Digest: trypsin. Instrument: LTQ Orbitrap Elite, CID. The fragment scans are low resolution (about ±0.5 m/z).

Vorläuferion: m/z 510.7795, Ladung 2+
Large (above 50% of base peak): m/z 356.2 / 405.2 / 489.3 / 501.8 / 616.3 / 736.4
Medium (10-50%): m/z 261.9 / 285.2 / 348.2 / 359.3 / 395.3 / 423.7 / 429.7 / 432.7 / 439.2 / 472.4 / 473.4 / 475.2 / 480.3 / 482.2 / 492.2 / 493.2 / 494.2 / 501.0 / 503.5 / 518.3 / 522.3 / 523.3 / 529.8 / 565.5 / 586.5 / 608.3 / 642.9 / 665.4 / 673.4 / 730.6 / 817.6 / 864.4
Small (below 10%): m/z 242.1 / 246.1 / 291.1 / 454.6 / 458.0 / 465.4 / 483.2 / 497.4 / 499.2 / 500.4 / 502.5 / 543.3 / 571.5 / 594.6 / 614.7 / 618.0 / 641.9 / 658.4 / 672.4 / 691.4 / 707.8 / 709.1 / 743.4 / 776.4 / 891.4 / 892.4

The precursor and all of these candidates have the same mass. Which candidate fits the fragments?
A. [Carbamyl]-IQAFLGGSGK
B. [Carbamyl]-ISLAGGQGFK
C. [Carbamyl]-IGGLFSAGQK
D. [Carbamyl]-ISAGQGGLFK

The answer is A. Ion types: b and y; matched: 15 for A, 2 for B, 4 for C and 4 for D.

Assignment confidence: 90%
Peak labels: p-H2O²⁺ 501.8, y8 736.4, y5 405.2, b5 616.3, b3 356.2, y7 665.4, y9²⁺ 432.7, b2 285.2, y6 518.3, y9 864.4, y4 348.2, b6 673.4, y3 291.1